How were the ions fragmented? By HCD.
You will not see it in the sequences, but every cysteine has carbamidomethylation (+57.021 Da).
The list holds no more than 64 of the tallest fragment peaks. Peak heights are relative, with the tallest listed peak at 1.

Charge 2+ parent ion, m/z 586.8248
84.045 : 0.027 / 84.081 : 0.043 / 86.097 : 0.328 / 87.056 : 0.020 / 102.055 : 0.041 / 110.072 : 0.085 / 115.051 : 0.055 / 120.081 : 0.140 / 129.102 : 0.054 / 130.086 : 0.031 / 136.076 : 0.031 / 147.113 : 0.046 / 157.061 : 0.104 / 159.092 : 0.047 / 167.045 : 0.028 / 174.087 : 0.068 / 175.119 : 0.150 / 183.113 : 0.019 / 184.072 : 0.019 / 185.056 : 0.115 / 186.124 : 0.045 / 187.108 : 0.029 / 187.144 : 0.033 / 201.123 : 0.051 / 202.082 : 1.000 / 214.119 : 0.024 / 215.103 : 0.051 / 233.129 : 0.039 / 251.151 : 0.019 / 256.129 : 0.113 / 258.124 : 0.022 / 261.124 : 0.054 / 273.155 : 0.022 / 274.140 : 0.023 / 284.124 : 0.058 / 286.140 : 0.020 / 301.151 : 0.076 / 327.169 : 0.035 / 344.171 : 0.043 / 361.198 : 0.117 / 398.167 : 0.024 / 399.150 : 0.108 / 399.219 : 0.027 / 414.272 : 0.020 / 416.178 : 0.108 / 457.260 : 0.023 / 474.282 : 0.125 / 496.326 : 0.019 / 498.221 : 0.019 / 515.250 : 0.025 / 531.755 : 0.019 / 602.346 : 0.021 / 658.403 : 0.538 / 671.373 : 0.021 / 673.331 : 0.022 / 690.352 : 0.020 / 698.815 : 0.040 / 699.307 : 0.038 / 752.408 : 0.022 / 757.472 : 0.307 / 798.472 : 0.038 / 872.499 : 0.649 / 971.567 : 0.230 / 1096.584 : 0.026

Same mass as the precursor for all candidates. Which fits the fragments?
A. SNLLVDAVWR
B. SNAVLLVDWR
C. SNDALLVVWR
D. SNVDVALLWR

Answer: D, SNVDVALLWR.

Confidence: near certain, 99%
Fragment matches: y1 +R (175.119), y2 +W (361.198), y3 +L (474.282), y5 +AL (658.403), y6 +V (757.472), y7 +D (872.499), y8 +V (971.567), b2 +SN (202.082), b3 +V (301.151), b4 +D (416.178), b5 +V (515.250), y2-17 (344.171), y3-17 (457.260), b2-18 (184.072), b2-17 (185.056), b3-17 (284.124), b4-18 (398.167), b4-17 (399.150), b5-17 (498.221), a2 (174.087), a3 (273.155), internal-NV-28 (186.124), internal-VD-28 (187.108), internal-NV (214.119), internal-VD (215.103), internal-DVA (286.140), Imm-L/I (86.097), Imm-N (87.056), Imm-W (159.092)